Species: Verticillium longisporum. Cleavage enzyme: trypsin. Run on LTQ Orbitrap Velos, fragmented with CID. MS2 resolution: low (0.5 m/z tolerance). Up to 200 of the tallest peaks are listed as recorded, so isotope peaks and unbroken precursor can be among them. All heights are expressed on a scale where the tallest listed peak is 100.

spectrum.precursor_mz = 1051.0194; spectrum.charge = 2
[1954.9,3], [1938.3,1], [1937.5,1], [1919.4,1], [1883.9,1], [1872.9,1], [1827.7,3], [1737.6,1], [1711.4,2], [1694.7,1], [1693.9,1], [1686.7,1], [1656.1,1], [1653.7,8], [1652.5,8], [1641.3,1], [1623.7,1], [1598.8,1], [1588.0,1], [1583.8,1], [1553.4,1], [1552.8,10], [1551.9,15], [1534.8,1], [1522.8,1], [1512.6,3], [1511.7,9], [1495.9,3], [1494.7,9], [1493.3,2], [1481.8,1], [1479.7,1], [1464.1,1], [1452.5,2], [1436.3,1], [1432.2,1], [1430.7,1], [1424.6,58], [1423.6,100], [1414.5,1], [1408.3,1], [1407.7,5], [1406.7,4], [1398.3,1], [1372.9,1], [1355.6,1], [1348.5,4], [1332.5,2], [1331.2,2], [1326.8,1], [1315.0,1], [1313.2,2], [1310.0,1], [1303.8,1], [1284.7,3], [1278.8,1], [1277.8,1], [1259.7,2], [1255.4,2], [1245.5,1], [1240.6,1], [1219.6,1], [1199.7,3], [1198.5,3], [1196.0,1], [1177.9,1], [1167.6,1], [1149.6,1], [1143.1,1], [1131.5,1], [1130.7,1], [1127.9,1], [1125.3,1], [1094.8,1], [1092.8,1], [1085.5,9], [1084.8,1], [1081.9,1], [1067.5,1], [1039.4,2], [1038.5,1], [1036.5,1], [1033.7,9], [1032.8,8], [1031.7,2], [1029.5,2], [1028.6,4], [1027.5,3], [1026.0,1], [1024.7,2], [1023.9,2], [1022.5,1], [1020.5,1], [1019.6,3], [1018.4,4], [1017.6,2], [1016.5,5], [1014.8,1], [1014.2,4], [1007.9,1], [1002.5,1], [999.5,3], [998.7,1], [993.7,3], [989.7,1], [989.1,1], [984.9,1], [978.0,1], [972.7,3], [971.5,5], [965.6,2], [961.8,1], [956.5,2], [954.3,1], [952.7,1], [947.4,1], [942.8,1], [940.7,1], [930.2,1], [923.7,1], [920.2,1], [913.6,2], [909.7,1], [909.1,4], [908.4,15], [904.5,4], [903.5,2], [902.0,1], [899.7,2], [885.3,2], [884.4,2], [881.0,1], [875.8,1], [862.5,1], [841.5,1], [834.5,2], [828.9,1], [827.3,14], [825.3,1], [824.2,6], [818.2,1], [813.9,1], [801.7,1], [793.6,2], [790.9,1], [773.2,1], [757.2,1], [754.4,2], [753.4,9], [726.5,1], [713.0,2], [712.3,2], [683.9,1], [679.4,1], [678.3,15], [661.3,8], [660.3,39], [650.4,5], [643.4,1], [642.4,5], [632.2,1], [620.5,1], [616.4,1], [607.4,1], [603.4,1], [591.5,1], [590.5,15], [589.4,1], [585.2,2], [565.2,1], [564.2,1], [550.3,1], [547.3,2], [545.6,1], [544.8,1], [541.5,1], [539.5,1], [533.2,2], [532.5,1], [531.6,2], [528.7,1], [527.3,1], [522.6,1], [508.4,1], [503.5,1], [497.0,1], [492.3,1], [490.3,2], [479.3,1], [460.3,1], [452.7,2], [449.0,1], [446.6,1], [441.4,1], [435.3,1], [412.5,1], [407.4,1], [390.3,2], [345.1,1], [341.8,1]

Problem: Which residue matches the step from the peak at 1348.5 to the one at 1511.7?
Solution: They sit 163.2 apart, and that matches tyrosine (Y) (residue mass 163.1).

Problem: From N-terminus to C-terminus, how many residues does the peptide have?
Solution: Its length is 20 residues.

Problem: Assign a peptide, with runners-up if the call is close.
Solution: DGLYTGAPQLNFAYSLDGAK
Est. probability: 99%

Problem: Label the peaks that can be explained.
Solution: {"1423.6": "y13", "1424.6": "y13 13C", "660.3": "b7-18", "908.4": "y17^2", "1551.9": "y15", "590.5": "y6", "678.3": "b7", "827.3": "y16^2", "1552.8": "y15 13C", "1085.5": "y10", "1511.7": "b14", "1494.7": "y14", "753.4": "y7", "661.3": "b7-18 13C", "1016.5": "b10", "971.5": "y9", "650.4": "a7", "1348.5": "b13", "1406.7": "y13-17", "1198.5": "y11", "1512.6": "b14 13C", "993.7": "y19^2", "999.5": "b10-17", "972.7": "y9 13C", "1954.9": "b19", "1495.9": "y14 13C", "903.5": "b9", "885.3": "b9-18", "1017.6": "b10 13C", "1259.7": "b12-18", "754.4": "y7 13C", "591.5": "y6 13C", "679.4": "b7 13C"}

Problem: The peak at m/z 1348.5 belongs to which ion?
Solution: m/z 1348.5 is due to b13, that is, the first 13 residues (DGLYTGAPQLNFA), charge 1+.

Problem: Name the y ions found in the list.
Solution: y6, y7, y9, y10, y11, y13, y14, y15, y16, y17 and y19.

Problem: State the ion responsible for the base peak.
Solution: That's y13 at m/z 1423.6, in other words the last 13 residues (PQLNFAYSLDGAK), charge 1+.